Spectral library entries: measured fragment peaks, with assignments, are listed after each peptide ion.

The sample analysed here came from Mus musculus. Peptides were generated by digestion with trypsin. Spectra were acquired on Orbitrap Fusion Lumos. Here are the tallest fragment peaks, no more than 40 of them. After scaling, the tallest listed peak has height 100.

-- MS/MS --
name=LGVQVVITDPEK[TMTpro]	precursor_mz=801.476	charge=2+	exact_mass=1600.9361
mz|Relative intensity|Annotation
110.0708|18|
120.0803|12|
136.0752|13|
171.0759|50|
175.1182|10|
200.1388|10|
211.1073|12|
225.1589|10|
228.1336|18|
230.1696|27|
246.1557|9|
254.1127|9|
268.1281|13|
270.1805|11|b3
272.1230|18|
285.1549|23|GVQ internal
287.2071|9|
305.2135|20|intact tag
323.2244|22|
351.1654|12|
369.1761|12|
384.2226|11|GVQV internal
398.2393|13|b4
403.1635|11|
438.1726|9|
438.1977|8|
451.3190|44|y1
452.2852|13|
497.3062|12|b5
500.2160|11|
516.2473|10|
518.2269|13|
521.2351|11|
522.3546|9|
534.2581|34|
613.3003|14|
631.3105|100|
666.2822|12|
677.4139|75|y3
893.4865|9|y5
Probability: 99%

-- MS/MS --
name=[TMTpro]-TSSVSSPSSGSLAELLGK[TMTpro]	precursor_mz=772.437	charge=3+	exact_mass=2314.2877
mz|Relative intensity|Annotation
110.0711|39|
120.0806|40|
136.0755|25|
159.0915|11|
175.1188|22|
183.1490|21|
211.1439|10|
230.1700|32|
305.2144|33|intact tag
323.2250|29|
376.2516|10|
388.2880|15|
398.1661|12|
406.2622|12|b1
418.2986|13|
451.3200|70|y1
508.3417|87|y2
580.2722|47|
580.3264|17|b3
621.4258|32|y3
679.3948|35|b4
682.4611|12|
689.3361|98|
717.3310|100|
734.5096|11|y4
748.4162|14|b5-H2O
766.4268|30|b5
769.4931|14|
835.4481|39|b6-H2O
836.4042|23|
837.4942|10|
853.4590|63|b6
864.3996|28|
881.4263|19|
925.5826|19|
992.4581|36|
1026.6300|15|
1113.6620|45|
1250.6191|17|b11-H2O
1323.7983|47|
Probability: 99%